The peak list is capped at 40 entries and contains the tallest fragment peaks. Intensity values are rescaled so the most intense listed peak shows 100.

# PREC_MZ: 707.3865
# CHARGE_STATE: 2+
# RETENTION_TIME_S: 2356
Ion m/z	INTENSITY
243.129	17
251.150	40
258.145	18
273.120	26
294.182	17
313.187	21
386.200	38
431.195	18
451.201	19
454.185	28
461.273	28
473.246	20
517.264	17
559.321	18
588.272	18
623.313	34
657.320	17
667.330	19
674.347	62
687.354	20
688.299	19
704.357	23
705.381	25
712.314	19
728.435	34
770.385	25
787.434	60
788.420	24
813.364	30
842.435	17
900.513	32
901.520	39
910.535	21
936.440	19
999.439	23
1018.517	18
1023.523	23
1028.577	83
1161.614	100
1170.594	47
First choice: SANLQILLQEER
Match confidence: good, 90%
Modifications: none; Monoisotopic mass: 1412.7623 Da; Error: -2.8 ppm; Share of listed intensity explained: 27%; Bond coverage: 5 of 11; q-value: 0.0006; Observed mass: 1412.758 Da; Residues the ladder does not order: S1-N3, L8-R12
Annotated peaks: 273.12 = b3; 386.20 = b4; 657.32 = y5-NH3; 674.35 = y5; 787.43 = y6; 900.51 = y7; 1028.58 = y8

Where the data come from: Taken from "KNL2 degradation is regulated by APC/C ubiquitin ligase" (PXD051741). Source species: Arabidopsis thaliana. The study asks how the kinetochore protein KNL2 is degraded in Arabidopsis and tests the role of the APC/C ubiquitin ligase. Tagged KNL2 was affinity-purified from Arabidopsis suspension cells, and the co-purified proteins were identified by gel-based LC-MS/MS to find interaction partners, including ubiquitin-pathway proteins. Experimental condition: extract: IgG bead affinity purification, in-gel tryptic digest. The digestion used trypsin. Measured on maXis.